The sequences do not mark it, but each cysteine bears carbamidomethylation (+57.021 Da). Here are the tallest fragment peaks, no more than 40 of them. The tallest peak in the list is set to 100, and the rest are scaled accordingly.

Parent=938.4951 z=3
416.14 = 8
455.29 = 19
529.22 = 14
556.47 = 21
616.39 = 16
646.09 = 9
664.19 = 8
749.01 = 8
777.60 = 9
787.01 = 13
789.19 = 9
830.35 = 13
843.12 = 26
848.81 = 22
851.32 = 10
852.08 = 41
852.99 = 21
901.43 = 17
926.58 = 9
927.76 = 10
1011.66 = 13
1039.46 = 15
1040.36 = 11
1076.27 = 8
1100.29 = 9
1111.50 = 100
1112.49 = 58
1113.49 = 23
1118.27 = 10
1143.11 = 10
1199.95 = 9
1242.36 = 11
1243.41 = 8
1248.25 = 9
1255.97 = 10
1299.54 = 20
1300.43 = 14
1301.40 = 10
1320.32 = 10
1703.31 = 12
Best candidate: QSDFSVKPTGAPWLGMPIADVSLLQR (firm, 99%)
Mods: none
Formula: C127H201N33O37S
Calculated mass: 2812.4582 Da
Matched intensity: 65%
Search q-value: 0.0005
Stretches of unproven order: Q1-V6, P8-A11, P12-M16, P17-I18, D20-V21
Fragment assignments: y3 = 416.14 | y4 = 529.22 | y10^2 = 556.47 | y5 = 616.39 | b6-18 = 646.09 | b6 = 664.19 | b14-18^2 = 749.01 | y7 = 830.35 | y15^2 = 848.81 | b16^2 = 852.08 | y8 = 901.43 | y19^2 = 1011.66 | b11-18 = 1100.29 | y10 = 1111.50 | y10 iso1 = 1112.49 | b11 = 1118.27 | b22^2 = 1143.11 | b23^2 = 1199.95 | y23^2 or y11 = 1242.36 | b24^2 = 1255.97 | y12 or y24^2 = 1299.54 | b25^2 = 1320.32

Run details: Enzymatic digestion was performed using trypsin. The spectra were recorded on LTQ Orbitrap. Low-resolution MS/MS; allow 0.5 m/z on fragment masses.